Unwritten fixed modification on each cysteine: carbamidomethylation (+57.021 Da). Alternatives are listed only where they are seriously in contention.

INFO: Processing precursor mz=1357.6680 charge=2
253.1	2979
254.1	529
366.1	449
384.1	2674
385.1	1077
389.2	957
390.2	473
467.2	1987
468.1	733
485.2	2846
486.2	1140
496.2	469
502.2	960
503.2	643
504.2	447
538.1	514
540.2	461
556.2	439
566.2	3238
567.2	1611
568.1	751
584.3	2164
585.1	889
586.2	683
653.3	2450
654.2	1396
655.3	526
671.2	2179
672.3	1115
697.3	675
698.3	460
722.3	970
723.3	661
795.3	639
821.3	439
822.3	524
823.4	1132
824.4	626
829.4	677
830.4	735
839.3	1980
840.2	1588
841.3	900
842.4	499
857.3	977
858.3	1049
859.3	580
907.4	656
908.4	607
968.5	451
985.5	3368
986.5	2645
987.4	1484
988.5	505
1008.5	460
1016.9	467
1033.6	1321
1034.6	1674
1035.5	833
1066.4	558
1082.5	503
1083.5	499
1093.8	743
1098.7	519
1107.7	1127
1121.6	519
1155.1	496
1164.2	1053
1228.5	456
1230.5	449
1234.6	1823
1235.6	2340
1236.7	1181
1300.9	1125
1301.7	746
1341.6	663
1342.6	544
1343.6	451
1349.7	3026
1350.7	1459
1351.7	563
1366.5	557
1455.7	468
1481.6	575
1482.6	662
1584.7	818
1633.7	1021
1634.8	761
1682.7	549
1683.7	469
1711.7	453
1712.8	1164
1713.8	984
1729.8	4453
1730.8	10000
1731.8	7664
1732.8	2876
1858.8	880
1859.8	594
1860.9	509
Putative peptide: DHMTVSWKPPADDGGSPITGYLLEK
Reliability: 0.90
Mods: none | Elemental formula: C121H184N30O39S | Precursor error: +5.8 ppm | Explained intensity: 45% | Bonds covered: 15 of 24 | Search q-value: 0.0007 | From protein: Titin (TTN, Q8WZ42) | Location: 20429-20453
Fragment ions:
  1729.8 y17
  985.5 b8
  566.2 b5-H2O
  1349.7 y13
  253.1 b2
  485.2 b4
  384.1 b3
  986.5 b8 M+1
  653.3 b6-H2O
  671.2 b6
  584.3 b5
  467.2 b4-H2O
  839.3 b7-H2O
  1234.6 y12
  567.2 b5-H2O M+1
  1350.7 y13 M+1
  1033.6 y9
  1712.8 y17-NH3
  486.2 b4 M+1
  823.4 y7
  672.3 b6 M+1
  1713.8 y17-NH3 M+1
  857.3 b7
  722.3 y6
  502.2 y4
  389.2 y3
  585.1 b5 M+1
  829.4 a7
  824.4 y7 M+1
  1082.5 b9
  968.5 b8-NH3
  366.1 b3-H2O
  556.2 a5

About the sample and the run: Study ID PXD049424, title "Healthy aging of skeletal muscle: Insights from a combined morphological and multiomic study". The sample was taken from Homo sapiens. Protease used: trypsin. The spectra come from Orbitrap Fusion Lumos, and fragmentation was by HCD. Fragment m/z values are accurate only to about 0.5.